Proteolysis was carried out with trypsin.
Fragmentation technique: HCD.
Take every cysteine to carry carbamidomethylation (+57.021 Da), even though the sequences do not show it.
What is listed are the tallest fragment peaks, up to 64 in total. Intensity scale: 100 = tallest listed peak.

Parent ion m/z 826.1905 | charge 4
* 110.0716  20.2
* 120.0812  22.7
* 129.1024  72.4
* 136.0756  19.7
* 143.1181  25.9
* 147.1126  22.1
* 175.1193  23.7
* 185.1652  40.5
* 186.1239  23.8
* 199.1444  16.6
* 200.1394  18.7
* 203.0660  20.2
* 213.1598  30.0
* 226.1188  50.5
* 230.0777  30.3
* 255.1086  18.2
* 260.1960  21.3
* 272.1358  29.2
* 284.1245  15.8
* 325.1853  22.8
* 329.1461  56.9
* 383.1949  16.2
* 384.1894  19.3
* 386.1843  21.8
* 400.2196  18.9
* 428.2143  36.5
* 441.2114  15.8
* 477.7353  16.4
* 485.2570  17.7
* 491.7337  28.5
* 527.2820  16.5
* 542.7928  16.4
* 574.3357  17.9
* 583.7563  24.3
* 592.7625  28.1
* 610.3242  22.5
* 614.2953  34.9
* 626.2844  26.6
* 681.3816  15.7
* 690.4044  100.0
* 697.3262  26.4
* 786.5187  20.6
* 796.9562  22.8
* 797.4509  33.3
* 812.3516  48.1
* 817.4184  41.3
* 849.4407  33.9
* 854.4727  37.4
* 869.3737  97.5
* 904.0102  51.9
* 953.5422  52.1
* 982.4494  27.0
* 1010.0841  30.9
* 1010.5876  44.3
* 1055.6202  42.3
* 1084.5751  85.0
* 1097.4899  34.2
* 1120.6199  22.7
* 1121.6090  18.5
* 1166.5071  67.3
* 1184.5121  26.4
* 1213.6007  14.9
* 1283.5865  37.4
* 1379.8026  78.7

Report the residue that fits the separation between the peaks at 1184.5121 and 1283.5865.
Gap: 99.0744 | Match: valine (V) | Residue mass: 99.0684

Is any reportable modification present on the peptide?
No, there is none to report.

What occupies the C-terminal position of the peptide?
Lysine (K)

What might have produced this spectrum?
- DRPQEADGIDSVIVVDNVPQVGPDRLEKLK: secure

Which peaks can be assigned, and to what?
690.4044 y(12)^2+
869.3737 b(8)
1379.8026 y(12)
129.1024 y(1)-H2O
1166.5071 b(11)-H2O
329.1461 internal-QEA
953.5422 y(17)^2+
904.0102 y(16)^2+
226.1188 internal-PQ
812.3516 b(7)
1010.5876 y(18)^2+ M+1
1055.6202 y(9)
185.1652 internal-VI-CO
854.4727 y(15)^2+
1283.5865 b(12)
428.2143 internal-VVDN
1097.4899 b(10)
797.4509 y(14)^2+ M+1
1010.0841 y(18)^2+
230.0777 internal-DN
213.1598 internal-VI
272.1358 b(2)
491.7337 b(9)^2+
592.7625 b(11)^2+
982.4494 b(9)
626.2844 b(5)
697.3262 b(6)
1184.5121 b(11)
583.7563 b(11)-H2O^2+
796.9562 y(14)^2+
325.1853 internal-VPQ
147.1126 y(1)
260.1960 y(2)
786.5187 y(6)
203.0660 internal-DS
255.1086 b(2)-NH3
199.1444 internal-VV

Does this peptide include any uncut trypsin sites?
Yes: after R25 and K28 (2 in all).

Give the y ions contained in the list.
y1, y2, y6, y9, y12, y14, y15, y16, y17 and y18.

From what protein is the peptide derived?
Eukaryotic translation initiation factor 3 subunit B (EIF3B, P55884), residues 175 to 204.

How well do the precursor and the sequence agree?
The computed m/z is 826.1901; the error is therefore +0.5 ppm.